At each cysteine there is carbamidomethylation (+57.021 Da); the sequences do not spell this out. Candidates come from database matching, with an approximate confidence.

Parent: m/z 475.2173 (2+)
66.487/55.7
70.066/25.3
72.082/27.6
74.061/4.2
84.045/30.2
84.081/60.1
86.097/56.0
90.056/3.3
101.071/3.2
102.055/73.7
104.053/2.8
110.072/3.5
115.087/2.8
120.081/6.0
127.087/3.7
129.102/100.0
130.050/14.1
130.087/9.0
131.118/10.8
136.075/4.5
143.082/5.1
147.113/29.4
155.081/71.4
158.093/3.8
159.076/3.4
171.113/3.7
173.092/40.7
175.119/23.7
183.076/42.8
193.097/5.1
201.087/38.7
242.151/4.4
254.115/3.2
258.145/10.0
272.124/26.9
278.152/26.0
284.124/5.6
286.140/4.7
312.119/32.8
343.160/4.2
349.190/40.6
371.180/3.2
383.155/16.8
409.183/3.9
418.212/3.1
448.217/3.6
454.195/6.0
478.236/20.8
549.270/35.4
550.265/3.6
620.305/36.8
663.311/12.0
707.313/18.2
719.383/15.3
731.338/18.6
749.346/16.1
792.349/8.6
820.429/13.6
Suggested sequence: EAEAAEAMK, confident
Modified residues: none; Theoretical neutral mass: 948.4222 Da; Intensity explained: 62%; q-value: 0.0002
Fragment matches: {"Imm-E-H2O": 84.05, "Imm-K-NH3": 84.08, "a1": 102.06, "Imm-M": 104.05, "int(AA-CO)": 115.09, "y1-H2O": 129.10, "y1-NH3": 130.09, "int(AA)": 143.08, "y1": 147.11, "a2": 173.09, "b2-H2O": 183.08, "b2": 201.09, "int(AEA-H2O)": 254.12, "int(AEA)": 272.12, "y2": 278.15, "b3-H2O": 312.12, "int(AEAA)": 343.16, "y3": 349.19, "b4-H2O": 383.16, "b5-H2O": 454.20, "y4": 478.24, "y5": 549.27, "y6": 620.31, "y7-H2O": 731.34, "y7": 749.35}

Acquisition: The sample originates from Myxococcus xanthus DK 1622. Conditions of this sample: strain: DK1622 derivative. Proteins were subjected to digestion with trypsin. Instrument: Q Exactive.